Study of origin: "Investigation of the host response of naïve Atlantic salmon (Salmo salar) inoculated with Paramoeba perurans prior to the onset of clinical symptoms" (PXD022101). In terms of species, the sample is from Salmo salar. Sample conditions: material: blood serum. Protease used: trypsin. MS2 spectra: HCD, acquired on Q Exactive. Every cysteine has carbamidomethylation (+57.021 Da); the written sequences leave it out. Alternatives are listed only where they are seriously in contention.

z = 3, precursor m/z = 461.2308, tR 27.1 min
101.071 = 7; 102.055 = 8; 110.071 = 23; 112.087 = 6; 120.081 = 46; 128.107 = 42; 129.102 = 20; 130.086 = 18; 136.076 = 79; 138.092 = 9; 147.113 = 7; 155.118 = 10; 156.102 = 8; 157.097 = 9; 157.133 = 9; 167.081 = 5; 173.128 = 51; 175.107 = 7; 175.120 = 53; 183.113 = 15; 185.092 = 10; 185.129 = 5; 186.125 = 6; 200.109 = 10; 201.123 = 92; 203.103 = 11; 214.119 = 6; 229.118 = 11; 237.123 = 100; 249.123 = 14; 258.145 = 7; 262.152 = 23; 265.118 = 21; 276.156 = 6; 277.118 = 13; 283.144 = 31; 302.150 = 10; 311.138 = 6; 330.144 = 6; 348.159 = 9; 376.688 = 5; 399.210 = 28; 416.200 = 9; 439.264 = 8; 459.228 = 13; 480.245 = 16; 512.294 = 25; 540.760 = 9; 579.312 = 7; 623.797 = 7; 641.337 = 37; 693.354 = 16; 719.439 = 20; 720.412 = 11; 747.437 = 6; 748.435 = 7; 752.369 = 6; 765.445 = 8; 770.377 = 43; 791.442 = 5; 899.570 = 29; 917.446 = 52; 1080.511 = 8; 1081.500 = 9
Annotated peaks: 175.120 -> y1 +R | 262.152 -> y2 +S | 399.210 -> y3 +H | 200.109 -> y3++ | 512.294 -> y4 +L | 641.337 -> y5 +E | 770.377 -> y6 +E | 917.446 -> y7 +F | 459.228 -> y7++ | 1080.511 -> y8 +Y | 540.760 -> y8++ | 201.123 -> b2 +VT | 752.369 -> y6-H2O | 376.688 -> y6-H2O++ | 183.113 -> b2-H2O | 173.128 -> a2 | 175.107 -> TT-CO internal | 185.092 -> TT-H2O internal | 203.103 -> TT internal | 237.123 -> TY-CO internal | 249.123 -> FE-CO internal | 265.118 -> TY internal | 277.118 -> FE internal | 283.144 -> YF-CO internal | 311.138 -> YF internal | 102.055 -> immonium E | 110.071 -> immonium H | 112.087 -> immonium R-NH3 | 120.081 -> immonium F | 136.076 -> immonium Y
Best match: VTTYFEELHSR
Est. probability: 0.99
Also possible: none close
Modifications: none
Elemental formula: C62H92N16O20
Calculated monoisotopic mass: 1380.6674 Da
Precursor error: +2.3 ppm
Share of listed intensity explained: 70%
Cleavages seen: 9 of 10
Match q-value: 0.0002
Protein: Apolipoprotein Ea (apoea, A0A1S3M355)
Residues: 164-174
Species: Salmo salar
Order not fixed by the main ion series: V1-T2